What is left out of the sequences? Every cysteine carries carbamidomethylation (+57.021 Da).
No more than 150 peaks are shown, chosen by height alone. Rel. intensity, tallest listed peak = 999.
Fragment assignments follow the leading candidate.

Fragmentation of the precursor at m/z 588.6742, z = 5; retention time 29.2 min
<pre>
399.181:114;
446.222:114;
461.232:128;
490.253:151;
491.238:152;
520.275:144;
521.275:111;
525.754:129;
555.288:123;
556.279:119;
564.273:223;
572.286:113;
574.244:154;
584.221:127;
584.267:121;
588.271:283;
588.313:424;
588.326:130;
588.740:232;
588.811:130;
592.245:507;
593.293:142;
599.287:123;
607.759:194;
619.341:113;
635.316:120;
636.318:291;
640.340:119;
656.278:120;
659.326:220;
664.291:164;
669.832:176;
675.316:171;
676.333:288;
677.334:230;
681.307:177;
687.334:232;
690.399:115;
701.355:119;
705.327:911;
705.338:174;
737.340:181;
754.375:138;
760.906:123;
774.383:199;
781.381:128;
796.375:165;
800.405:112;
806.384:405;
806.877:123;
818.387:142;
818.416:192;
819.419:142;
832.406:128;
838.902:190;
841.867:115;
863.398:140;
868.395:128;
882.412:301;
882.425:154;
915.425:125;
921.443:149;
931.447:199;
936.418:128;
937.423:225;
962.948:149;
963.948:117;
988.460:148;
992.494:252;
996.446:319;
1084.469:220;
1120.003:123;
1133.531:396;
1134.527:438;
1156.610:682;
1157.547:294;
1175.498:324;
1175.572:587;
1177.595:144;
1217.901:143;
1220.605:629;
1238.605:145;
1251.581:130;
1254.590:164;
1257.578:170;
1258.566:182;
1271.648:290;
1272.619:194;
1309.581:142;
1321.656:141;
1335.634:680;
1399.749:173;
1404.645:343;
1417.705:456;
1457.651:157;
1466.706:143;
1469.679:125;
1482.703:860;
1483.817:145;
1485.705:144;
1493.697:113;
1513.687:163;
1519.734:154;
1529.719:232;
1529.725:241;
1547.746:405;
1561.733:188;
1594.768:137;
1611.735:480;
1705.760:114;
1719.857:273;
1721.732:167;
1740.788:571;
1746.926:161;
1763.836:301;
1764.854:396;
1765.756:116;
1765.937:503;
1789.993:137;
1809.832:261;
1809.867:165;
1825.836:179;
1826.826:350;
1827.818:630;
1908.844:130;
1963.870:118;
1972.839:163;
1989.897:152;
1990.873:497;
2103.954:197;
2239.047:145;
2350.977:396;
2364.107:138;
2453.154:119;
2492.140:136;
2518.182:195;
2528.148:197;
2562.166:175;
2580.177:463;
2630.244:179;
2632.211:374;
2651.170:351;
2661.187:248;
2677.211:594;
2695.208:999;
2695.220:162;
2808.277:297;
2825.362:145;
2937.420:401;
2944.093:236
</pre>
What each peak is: y(15)(3+) at 664.291, y(5)-NH3 at 675.316, b(6)-H2O at 681.307, y(12)(2+) at 806.384, b(8)-H2O at 931.447, y(9)-CH4SO at 1156.610, y(9) at 1220.605, y(10) at 1335.634, y(22)(2+) at 1404.645, b(12) at 1457.651, y(11) at 1482.703, y(12)-CH4SO at 1547.746, y(12) at 1611.735, y(13) at 1740.788, y(14)-H2O at 1809.832, y(14) at 1827.818, y(15) at 1990.873, y(16) at 2103.954, y(20)-H2O at 2562.166, y(20) at 2580.177, y(21)-H2O at 2677.211, y(21) at 2695.208, y(22) at 2808.277
Candidate: MIDTHTHLYSEEFDEDRKEM(+15.99)IQR - 99%
Modified residues: oxidation on M20; Monoisotopic mass: 2938.3226 Da; Mass error: +4.1 ppm; Explained intensity: 28%; Cleavages seen: 11 of 22; Residues whose order the peaks leave open: T4-H7, E15-R23

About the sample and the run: The sample derives from Chryseobacterium nematophagum. Conditions of this sample: material: culture supernatant (secreted proteins); time: overnight culture; extract: TCA precipitation. Proteolysis: trypsin. MS used: timsTOF HT.